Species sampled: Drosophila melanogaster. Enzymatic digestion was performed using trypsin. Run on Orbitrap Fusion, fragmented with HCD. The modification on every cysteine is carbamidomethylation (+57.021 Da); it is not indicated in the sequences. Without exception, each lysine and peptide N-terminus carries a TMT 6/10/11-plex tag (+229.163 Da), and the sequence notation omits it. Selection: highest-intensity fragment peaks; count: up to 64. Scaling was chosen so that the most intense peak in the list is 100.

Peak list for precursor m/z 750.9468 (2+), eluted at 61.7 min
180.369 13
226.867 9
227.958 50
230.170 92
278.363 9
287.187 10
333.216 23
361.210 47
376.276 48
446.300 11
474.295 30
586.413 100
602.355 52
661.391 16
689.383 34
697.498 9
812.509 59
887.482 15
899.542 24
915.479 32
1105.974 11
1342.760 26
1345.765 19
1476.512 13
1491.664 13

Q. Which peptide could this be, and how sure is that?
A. MLQSPEPLK
Match confidence: 99%

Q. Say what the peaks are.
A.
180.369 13 ?
226.867 9 ?
227.958 50 ?
230.170 92 tag ion
278.363 9 ?
287.187 10 ?
333.216 23 a(1)
361.210 47 b(1)
376.276 48 y(1)
446.300 11 a(2)
474.295 30 b(2)
586.413 100 y(3)
602.355 52 b(3)
661.391 16 a(4)
689.383 34 b(4)
697.498 9 ?
812.509 59 y(5)
887.482 15 a(6)
899.542 24 y(6)
915.479 32 b(6)
1105.974 11 ?
1342.760 26 ?
1345.765 19 ?
1476.512 13 ?
1491.664 13 ?

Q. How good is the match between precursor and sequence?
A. The m/z calculates to 750.9466, so the error is +0.2 ppm.